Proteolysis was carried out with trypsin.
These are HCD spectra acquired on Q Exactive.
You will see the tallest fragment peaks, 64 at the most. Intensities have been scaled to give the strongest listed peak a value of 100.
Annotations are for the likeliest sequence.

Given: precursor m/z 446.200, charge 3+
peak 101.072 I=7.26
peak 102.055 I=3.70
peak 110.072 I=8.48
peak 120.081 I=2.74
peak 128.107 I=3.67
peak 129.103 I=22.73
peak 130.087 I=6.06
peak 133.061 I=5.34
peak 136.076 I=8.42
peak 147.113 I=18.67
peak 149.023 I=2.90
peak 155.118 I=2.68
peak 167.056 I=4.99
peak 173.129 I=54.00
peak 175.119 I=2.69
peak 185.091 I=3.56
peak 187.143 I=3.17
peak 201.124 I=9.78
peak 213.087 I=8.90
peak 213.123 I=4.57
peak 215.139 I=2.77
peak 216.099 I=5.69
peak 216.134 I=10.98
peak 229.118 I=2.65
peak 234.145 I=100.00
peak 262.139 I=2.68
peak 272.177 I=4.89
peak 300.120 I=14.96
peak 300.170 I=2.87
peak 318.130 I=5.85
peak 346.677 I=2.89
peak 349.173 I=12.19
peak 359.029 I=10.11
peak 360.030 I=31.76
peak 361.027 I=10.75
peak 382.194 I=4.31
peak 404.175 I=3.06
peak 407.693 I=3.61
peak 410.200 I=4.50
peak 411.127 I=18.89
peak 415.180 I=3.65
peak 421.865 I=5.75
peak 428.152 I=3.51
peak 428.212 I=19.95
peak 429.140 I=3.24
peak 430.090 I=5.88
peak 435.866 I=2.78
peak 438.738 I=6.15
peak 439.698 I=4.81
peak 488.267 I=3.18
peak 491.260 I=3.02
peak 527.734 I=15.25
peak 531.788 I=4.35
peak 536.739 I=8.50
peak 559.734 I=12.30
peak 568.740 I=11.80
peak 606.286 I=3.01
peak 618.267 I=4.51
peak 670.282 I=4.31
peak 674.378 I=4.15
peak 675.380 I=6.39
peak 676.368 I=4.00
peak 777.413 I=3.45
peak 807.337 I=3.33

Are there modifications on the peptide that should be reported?
Yes (oxidation on M10).

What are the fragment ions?
147.11: y1
670.28: y5
807.34: y6
404.18: y6 2+
439.70: y7 2+
568.74: y9 2+
618.27: y10 2+
201.12: b2
129.10: y1-H2O
130.09: y1-NH3
491.26: y4-CH4SO
606.29: y5-CH4SO
407.69: y7-CH4SO 2+
536.74: y9-CH4SO 2+
559.73: y9-H2O 2+
173.13: a2
102.06: immonium E
110.07: immonium H
120.08: immonium F

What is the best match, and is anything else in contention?
TVEEAHDFNM[Oxidation]K, near certain

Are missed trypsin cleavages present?
Count: 0.